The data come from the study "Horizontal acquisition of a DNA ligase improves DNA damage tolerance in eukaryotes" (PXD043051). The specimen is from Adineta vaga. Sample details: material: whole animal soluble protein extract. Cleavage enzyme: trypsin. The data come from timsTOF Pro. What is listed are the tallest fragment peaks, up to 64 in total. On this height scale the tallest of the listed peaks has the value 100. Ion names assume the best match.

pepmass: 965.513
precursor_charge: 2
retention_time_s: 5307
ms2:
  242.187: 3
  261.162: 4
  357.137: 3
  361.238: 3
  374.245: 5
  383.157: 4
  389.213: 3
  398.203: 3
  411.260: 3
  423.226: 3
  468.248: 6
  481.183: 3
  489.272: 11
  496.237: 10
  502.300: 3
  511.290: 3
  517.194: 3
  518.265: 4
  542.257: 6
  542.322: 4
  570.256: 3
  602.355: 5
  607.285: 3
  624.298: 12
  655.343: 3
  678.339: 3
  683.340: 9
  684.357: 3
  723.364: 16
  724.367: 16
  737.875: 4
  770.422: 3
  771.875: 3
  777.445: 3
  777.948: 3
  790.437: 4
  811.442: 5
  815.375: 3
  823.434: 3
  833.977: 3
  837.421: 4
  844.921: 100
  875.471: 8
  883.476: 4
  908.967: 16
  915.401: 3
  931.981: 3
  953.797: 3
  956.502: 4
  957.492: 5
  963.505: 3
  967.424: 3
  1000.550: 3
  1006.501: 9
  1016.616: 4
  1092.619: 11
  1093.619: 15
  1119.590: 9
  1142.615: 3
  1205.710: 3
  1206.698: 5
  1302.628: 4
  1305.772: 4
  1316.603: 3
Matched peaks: [(844.921, "y15(2+)"), (908.967, "y16(2+)"), (489.272, "y4"), (1006.501, "y8"), (1119.590, "y9"), (875.471, "y7"), (811.442, "b8"), (374.245, "y3"), (602.355, "y5"), (956.502, "p-H2O(2+)"), (242.187, "b2"), (570.256, "PGDSNV internal"), (511.290, "b5"), (398.203, "KPGD internal")]
Top hit: IKPGDSNVIMC[Carbamidomethyl]LLDNLK
Estimated probability: 0.99
Modified residues: carbamidomethylation on C11; Intensity explained: 44%; Cleavages seen: 9 of 16; Order not fixed by the main ion series: P3-D5, S6-V8, C11-L12, N15-K17